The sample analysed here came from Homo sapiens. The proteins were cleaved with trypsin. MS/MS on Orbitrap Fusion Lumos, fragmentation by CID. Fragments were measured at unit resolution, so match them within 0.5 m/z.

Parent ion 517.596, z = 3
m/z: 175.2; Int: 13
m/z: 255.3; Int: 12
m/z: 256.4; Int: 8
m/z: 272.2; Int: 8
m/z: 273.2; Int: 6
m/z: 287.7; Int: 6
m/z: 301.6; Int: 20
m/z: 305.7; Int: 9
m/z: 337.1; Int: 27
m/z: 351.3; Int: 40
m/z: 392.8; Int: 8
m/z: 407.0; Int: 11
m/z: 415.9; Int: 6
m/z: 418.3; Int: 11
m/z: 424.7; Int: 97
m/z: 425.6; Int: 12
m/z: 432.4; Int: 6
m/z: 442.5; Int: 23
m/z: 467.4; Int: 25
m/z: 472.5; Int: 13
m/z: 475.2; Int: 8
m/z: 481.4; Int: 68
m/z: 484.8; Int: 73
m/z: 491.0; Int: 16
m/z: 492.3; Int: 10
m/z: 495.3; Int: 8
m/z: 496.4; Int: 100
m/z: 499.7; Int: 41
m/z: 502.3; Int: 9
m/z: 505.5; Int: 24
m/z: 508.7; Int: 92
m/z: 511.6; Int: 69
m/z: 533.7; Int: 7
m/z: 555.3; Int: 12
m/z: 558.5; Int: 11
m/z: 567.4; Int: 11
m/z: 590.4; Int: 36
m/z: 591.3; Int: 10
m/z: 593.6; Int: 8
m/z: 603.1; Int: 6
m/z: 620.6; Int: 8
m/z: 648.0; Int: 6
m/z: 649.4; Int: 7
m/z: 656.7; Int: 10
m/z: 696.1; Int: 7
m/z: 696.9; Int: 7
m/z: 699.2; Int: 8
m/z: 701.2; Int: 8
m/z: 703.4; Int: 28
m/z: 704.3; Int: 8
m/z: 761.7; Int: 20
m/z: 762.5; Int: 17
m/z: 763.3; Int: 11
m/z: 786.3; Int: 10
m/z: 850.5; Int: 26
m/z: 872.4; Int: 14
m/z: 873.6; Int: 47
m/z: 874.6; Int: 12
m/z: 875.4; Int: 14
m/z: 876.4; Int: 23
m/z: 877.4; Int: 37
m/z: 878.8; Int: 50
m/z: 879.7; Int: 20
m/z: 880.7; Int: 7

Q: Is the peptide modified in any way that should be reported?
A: Yes, this peptide has a TMTpro tag on the N-terminus, carbamidomethylation on C2 and oxidation on M4.

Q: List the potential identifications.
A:
1) [TMTpro]-HC[Carbamidomethyl]VM[Oxidation]IATAGDR, high, 99%

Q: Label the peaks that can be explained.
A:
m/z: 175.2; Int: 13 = y1
m/z: 255.3; Int: 12 = ?
m/z: 256.4; Int: 8 = ?
m/z: 272.2; Int: 8 = y2-18
m/z: 273.2; Int: 6 = ?
m/z: 287.7; Int: 6 = ?
m/z: 301.6; Int: 20 = ?
m/z: 305.7; Int: 9 = ?
m/z: 337.1; Int: 27 = ?
m/z: 351.3; Int: 40 = b3^2
m/z: 392.8; Int: 8 = ?
m/z: 407.0; Int: 11 = ?
m/z: 415.9; Int: 6 = ?
m/z: 418.3; Int: 11 = y4
m/z: 424.7; Int: 97 = b4^2
m/z: 425.6; Int: 12 = ?
m/z: 432.4; Int: 6 = ?
m/z: 442.5; Int: 23 = b1
m/z: 467.4; Int: 25 = ?
m/z: 472.5; Int: 13 = b5-18^2
m/z: 475.2; Int: 8 = y9^2
m/z: 481.4; Int: 68 = b5^2
m/z: 484.8; Int: 73 = ?
m/z: 491.0; Int: 16 = ?
m/z: 492.3; Int: 10 = ?
m/z: 495.3; Int: 8 = ?
m/z: 496.4; Int: 100 = ?
m/z: 499.7; Int: 41 = ?
m/z: 502.3; Int: 9 = ?
m/z: 505.5; Int: 24 = ?
m/z: 508.7; Int: 92 = ?
m/z: 511.6; Int: 69 = precursor-18^3
m/z: 533.7; Int: 7 = ?
m/z: 555.3; Int: 12 = y10^2
m/z: 558.5; Int: 11 = b7-18^2
m/z: 567.4; Int: 11 = b7^2
m/z: 590.4; Int: 36 = y6
m/z: 591.3; Int: 10 = y6 M+1
m/z: 593.6; Int: 8 = ?
m/z: 603.1; Int: 6 = b8^2
m/z: 620.6; Int: 8 = ?
m/z: 648.0; Int: 6 = ?
m/z: 649.4; Int: 7 = ?
m/z: 656.7; Int: 10 = ?
m/z: 696.1; Int: 7 = ?
m/z: 696.9; Int: 7 = ?
m/z: 699.2; Int: 8 = ?
m/z: 701.2; Int: 8 = ?
m/z: 703.4; Int: 28 = y7
m/z: 704.3; Int: 8 = y7 M+1
m/z: 761.7; Int: 20 = ?
m/z: 762.5; Int: 17 = ?
m/z: 763.3; Int: 11 = ?
m/z: 786.3; Int: 10 = ?
m/z: 850.5; Int: 26 = y8
m/z: 872.4; Int: 14 = ?
m/z: 873.6; Int: 47 = ?
m/z: 874.6; Int: 12 = ?
m/z: 875.4; Int: 14 = ?
m/z: 876.4; Int: 23 = ?
m/z: 877.4; Int: 37 = ?
m/z: 878.8; Int: 50 = ?
m/z: 879.7; Int: 20 = ?
m/z: 880.7; Int: 7 = ?

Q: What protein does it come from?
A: Chaperone Ric-8A (RIC8A, Q9NPQ8), residues 257 to 267.

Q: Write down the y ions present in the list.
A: y1, y4, y6, y7, y8, y9 and y10.

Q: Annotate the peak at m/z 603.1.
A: Identity of m/z 603.1: b8^2 - the first 8 residues (HCVMIATA), charge 2+.

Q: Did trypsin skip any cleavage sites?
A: No site was missed.